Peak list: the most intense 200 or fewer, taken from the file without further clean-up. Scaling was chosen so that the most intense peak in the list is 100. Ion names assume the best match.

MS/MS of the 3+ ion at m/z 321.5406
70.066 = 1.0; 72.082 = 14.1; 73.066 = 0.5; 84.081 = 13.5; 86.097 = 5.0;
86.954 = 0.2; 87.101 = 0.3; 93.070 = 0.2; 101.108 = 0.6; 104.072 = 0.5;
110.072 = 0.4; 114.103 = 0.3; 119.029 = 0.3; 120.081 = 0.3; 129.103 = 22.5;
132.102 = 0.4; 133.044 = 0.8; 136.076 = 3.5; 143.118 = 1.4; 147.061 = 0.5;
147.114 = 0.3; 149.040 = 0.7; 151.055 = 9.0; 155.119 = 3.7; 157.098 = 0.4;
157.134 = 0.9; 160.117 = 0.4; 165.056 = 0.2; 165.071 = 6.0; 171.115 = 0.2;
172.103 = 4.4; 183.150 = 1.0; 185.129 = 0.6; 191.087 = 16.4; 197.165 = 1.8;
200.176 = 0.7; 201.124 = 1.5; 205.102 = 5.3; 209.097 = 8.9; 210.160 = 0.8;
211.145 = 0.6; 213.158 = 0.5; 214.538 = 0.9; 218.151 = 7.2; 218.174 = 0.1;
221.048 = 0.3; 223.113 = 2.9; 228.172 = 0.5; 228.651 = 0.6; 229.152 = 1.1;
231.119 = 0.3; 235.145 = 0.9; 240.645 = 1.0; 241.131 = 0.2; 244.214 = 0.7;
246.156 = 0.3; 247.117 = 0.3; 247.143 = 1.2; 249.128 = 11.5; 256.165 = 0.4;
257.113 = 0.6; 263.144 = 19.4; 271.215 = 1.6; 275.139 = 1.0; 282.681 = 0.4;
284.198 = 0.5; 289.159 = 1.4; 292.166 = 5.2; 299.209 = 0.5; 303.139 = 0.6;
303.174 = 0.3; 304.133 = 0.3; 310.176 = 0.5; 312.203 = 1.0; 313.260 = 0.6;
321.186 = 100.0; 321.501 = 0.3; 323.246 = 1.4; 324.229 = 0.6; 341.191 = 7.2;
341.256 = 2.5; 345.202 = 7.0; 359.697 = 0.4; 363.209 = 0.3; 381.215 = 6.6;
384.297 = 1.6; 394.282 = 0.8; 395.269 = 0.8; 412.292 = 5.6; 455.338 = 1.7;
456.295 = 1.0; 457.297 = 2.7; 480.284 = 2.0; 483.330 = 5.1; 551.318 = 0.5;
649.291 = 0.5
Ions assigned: 218.151 is y2 +KA, 381.215 is y3 +Y, 480.284 is y4 +V, 240.645 is y4^2, 551.318 is y5 +A, 228.172 is b2 +KV, 341.256 is b3 +L, 412.292 is b4 +A, 483.330 is b5 +A, 201.124 is y2-NH3, 210.160 is b2-H2O, 211.145 is b2-NH3, 323.246 is b3-H2O, 324.229 is b3-NH3, 394.282 is b4-H2O, 395.269 is b4-NH3, 101.108 is a1, 200.176 is a2, 313.260 is a3, 384.297 is a4, 455.338 is a5, 256.165 is internal LAA, 284.198 is internal VLA, 72.082 is immonium V, 84.081 is immonium K-NH3, 86.097 is immonium L/I, 136.076 is immonium Y, 87.101 is immonium L/I 13C
Match: KVLAAVYKA
Estimated probability: 0.99
PTMs: none; Chemical formula: C46H79N11O11; Theoretical neutral mass: 961.5961 Da; Intensity explained: 23%; Backbone bonds with an ion: 6 of 8; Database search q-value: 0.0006; Residues the ladder does not order: K1-V2, K8-A9

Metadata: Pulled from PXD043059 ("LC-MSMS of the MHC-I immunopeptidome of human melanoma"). Biological source: Homo sapiens. Recorded for this sample: extract: MHC class I immunoprecipitated peptides. The workflow contained no protease digestion step. Acquired on orbitrap.